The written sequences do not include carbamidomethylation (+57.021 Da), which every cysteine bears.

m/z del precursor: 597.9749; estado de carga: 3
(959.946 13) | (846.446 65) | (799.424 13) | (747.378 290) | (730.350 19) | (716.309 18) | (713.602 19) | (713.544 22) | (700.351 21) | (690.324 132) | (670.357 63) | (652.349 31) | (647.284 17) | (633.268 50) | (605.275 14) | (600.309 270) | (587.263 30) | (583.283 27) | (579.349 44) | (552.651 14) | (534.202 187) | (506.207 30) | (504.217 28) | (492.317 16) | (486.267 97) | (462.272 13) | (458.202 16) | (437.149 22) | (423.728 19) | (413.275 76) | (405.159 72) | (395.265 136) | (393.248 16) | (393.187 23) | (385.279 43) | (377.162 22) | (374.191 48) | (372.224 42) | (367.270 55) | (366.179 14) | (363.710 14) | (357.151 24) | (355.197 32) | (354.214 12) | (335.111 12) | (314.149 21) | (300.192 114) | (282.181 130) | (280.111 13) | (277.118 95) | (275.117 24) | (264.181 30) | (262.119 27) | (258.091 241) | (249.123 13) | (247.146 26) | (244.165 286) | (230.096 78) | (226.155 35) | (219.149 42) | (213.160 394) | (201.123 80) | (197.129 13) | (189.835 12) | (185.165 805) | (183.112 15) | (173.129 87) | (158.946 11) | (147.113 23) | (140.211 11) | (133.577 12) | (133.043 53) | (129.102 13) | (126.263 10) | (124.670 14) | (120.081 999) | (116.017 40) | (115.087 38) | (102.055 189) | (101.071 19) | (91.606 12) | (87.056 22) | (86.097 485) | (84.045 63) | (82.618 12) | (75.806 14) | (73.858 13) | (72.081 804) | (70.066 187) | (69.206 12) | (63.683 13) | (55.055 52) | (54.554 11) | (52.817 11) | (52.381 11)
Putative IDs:
  LVSLPCFEVFNNQPK [0.99]
Formula: C82H126N20O23S | Monoisotopic mass: 1790.9025 Da | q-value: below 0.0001 | Protein's organism: Cryptococcus neoformans | Stretches of unproven order: L1-V2, P5-C6, F7-E8
Explained peaks: [(120.081, "immonium F"), (185.165, "a2"), (72.081, "immonium V"), (86.097, "immonium L/I"), (213.160, "b2"), (747.378, "y6"), (244.165, "y2"), (600.309, "y5"), (258.091, "int PC"), (102.055, "immonium E"), (534.202, "int PCFE"), (70.066, "immonium P"), (395.265, "b4-H2O"), (690.324, "y11^2+"), (282.181, "b3-H2O"), (300.192, "b3"), (486.267, "y4"), (277.118, "int FE"), (173.129, "int SL-CO"), (201.123, "int SL"), (230.096, "int PC-CO"), (413.275, "b4"), (405.159, "int PCF"), (846.446, "y7"), (84.045, "immonium E-H2O"), (670.357, "b6"), (133.043, "immonium C(cam)"), (633.268, "int PCFEV"), (374.191, "y6^2+"), (385.279, "a4"), (219.149, "int VF-CO"), (372.224, "y3"), (226.155, "y2-H2O"), (355.197, "y3-NH3"), (652.349, "b6-H2O"), (504.217, "int FNNQ"), (262.119, "int FN"), (583.283, "y5-NH3"), (247.146, "int VF"), (357.151, "int NNQ"), (147.113, "y1"), (437.149, "int CFE"), (87.056, "immonium N"), (101.071, "immonium Q"), (730.350, "y6-NH3"), (423.728, "y7^2+"), (492.317, "b5-H2O"), (183.112, "int SL-H2O"), (129.102, "y1-H2O"), (249.123, "int FE-CO"), (354.214, "y3-H2O")]

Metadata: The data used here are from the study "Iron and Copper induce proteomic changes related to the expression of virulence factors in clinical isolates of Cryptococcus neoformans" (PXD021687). Organism(s): Cryptococcus neoformans VNI. The sample: strain: clinical isolate 2807 (VNI); material: cytoplasmic protein extract of yeast cells; medium: minimal medium. The sample was digested using trypsin. Instrument for these spectra: Q Exactive HF.